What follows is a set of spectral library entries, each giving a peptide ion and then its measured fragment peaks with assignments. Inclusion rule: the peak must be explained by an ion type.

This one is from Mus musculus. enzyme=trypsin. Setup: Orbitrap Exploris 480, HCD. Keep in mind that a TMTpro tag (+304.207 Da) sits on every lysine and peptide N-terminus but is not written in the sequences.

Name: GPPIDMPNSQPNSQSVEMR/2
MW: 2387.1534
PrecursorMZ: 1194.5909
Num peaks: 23
158.094 10 y1-NH3
175.120 49 y1
212.105 12 int(PN)
305.217 29 cleaved tag
306.162 27 y2
326.173 13 int(PID)
334.244 13 a1
362.238 75 b1
423.227 36 int(PPID)
459.292 14 b2
621.308 17 y5
641.436 20 a4
669.431 19 b4
784.459 98 b5
915.501 37 b6
1013.978 28 y18 2+
1047.494 75 y9
1262.578 20 y11
1341.685 12 b10
1376.634 11 y12
1473.687 76 y13
1604.725 100 y14
2026.948 17 y18
Match probability: 99%

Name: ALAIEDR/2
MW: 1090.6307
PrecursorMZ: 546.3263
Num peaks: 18
158.094 12 y1-NH3
175.120 100 y1
185.130 3 int(LA)
273.121 10 y2-NH3
290.148 40 y2
305.216 7 cleaved tag
348.259 4 a1
376.254 13 b1
402.164 4 y3-NH3
419.192 4 y3
489.339 17 b2
532.276 3 y4
537.322 3 precursor-H2O 2+
560.377 33 b3
603.314 4 y5
673.462 15 b4
716.400 7 y6
802.506 6 b5
Match probability: 99%

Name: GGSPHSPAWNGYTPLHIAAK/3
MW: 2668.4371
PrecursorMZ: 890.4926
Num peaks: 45
136.076 8 imm(Y)
159.092 13 imm(W)
223.156 13 int(LH-CO)
235.120 7 int(PH)
251.152 13 int(LH)
305.216 12 cleaved tag
348.204 14 int(PLH)
370.706 9 b5 2+
405.216 6 b6-H2O 2+
414.223 19 b6 2+
419.259 10 b2
422.274 10 y5 2+
451.322 38 y1
461.289 6 int(PLHI)
462.749 10 b7 2+
469.222 6 int(PAWN)
478.296 8 a3
498.268 21 b8 2+
506.292 41 b3
522.360 39 y2
527.343 8 y7 2+
593.397 100 y3
648.329 10 b10 2+
648.830 11 b10 2+ 13C
676.840 15 b11 2+
677.342 16 b11 2+ 13C
706.482 52 y4
712.409 16 a5
740.405 41 b5
799.441 19 a6
799.890 13 b13-H2O 2+
808.895 9 b13 2+
827.437 49 b6
843.541 29 y5
913.965 7 b15 2+
956.626 7 y6
995.528 11 b8
1053.679 32 y7
1154.734 6 y8
1155.730 7 y8 13C
1181.604 6 b9
1295.653 6 b10
1515.737 5 b12
1516.740 6 b12 13C
1599.769 5 b13-NH3
Match probability: 99%

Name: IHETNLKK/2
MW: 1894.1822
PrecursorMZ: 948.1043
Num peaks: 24
305.215 45 cleaved tag
390.305 47 a1
418.300 100 b1
451.322 39 y1
527.364 14 a2
555.359 36 b2
656.407 11 a3
670.925 7 y6 2+
684.403 37 b3
722.945 12 b7 2+
739.456 30 y7 2+
785.450 16 b4
883.626 38 y2
899.494 35 b5
939.098 8 precursor-H2O 2+
939.594 13 precursor-NH3 2+
984.586 10 a6
996.709 20 y3
1012.579 30 b6
1110.752 21 y4
1211.802 40 y5
1340.844 24 y6
1444.883 21 b7
1477.905 61 y7
Match probability: 99%

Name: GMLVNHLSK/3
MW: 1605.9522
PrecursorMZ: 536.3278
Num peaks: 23
223.156 9 int(HL-CO)
224.115 8 int(NH-CO)
251.152 7 int(HL)
252.110 10 int(NH)
305.215 21 cleaved tag
362.238 10 b1
451.322 31 y1
465.284 4 a2
478.772 7 b6 2+
493.279 44 b2
520.342 4 y2-H2O
538.355 100 y2
578.369 9 a3
606.363 61 b3
651.439 46 y3
677.438 7 a4
705.432 50 b4
788.500 7 y4
791.481 8 a5
819.476 82 b5
902.542 4 y5
939.514 5 b6-NH3
956.534 4 b6
Match probability: 99%